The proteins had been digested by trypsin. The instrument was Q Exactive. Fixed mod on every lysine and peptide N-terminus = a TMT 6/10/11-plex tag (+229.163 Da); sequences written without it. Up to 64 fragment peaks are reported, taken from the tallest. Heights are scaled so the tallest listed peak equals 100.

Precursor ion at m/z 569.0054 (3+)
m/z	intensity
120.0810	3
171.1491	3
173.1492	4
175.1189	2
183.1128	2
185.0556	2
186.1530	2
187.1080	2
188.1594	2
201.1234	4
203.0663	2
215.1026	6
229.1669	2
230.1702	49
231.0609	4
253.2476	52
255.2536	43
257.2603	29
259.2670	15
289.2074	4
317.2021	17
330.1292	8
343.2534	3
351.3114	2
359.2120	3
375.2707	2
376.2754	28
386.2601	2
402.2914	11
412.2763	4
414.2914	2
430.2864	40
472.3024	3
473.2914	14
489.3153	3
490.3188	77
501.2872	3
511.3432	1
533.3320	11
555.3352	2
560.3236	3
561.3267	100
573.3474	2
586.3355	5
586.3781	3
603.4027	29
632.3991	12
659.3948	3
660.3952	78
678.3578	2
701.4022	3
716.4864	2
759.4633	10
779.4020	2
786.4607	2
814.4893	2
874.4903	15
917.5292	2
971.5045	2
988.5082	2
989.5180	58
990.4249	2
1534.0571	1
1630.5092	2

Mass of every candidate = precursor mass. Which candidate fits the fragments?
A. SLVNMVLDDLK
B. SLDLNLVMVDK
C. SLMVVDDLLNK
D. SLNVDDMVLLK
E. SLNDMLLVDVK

SLMVVDDLLNK (C). Totals of matched b and y ions: 3 for A, 3 for B, 11 for C, 3 for D and 3 for E.

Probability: 0.99
Interpreted peaks: internal-VD-CO at 187.1080 | internal-DD-CO at 203.0663 | internal-VD at 215.1026 | tag ion at 230.1702 | internal-DD at 231.0609 | a1 at 289.2074 | b1 at 317.2021 | internal-VDD at 330.1292 | y1 at 376.2754 | a2 at 402.2914 | b2-H2O at 412.2763 | b2 at 430.2864 | y2-NH3 at 473.2914 | y2 at 490.3188 | a3 at 533.3320 | b3 at 561.3267 | y3-NH3 at 586.3781 | y3 at 603.4027 | a4 at 632.3991 | b4 at 660.3952 | y4 at 716.4864 | b5 at 759.4633 | y5-NH3 at 814.4893 | b6 at 874.4903 | b7-H2O at 971.5045 | b7 at 989.5180